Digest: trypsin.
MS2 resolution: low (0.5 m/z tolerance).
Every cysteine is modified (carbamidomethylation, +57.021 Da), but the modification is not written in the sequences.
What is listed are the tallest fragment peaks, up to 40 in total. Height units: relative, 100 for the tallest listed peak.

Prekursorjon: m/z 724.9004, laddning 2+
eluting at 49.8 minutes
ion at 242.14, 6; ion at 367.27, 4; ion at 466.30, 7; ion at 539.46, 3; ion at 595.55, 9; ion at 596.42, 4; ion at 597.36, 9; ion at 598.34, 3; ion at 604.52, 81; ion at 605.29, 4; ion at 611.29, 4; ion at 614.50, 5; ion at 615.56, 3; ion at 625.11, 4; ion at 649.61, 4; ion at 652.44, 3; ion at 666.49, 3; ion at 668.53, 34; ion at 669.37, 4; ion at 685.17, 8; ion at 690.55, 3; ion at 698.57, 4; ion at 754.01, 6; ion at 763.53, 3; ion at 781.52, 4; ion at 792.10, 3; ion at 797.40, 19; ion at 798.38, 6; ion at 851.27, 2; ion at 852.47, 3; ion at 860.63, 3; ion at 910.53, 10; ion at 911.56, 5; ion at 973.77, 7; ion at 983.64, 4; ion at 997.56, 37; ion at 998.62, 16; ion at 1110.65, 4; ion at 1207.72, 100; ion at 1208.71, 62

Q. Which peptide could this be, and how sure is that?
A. IKPISLEAM(ox)FQR
Certainty: very strong, 99%

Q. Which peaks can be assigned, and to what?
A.
m/z 597.36: y4
m/z 797.40: y6
m/z 910.53: y7
m/z 997.56: y8
m/z 1110.65: y9
m/z 1207.72: y10
m/z 604.52: y10++
m/z 242.14: b2
m/z 539.46: b5
m/z 652.44: b6
m/z 781.52: b7
m/z 852.47: b8
m/z 595.55: y10-H2O++
m/z 763.53: b7-H2O
m/z 668.53: y5 or y11++
m/z 598.34: y4 M+1
m/z 798.38: y6 M+1
m/z 911.56: y7 M+1
m/z 998.62: y8 M+1
m/z 1208.71: y10 M+1

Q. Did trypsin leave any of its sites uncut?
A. No.

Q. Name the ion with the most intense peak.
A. The peak at m/z 1207.72 comes from y10, that is, the last 10 residues (PISLEAMFQR), charge 1+.

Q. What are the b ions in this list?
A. b2, b5, b6, b7 and b8.

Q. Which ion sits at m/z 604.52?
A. m/z 604.52 is identified as y10++, representing the last 10 residues (PISLEAMFQR), charge 2+.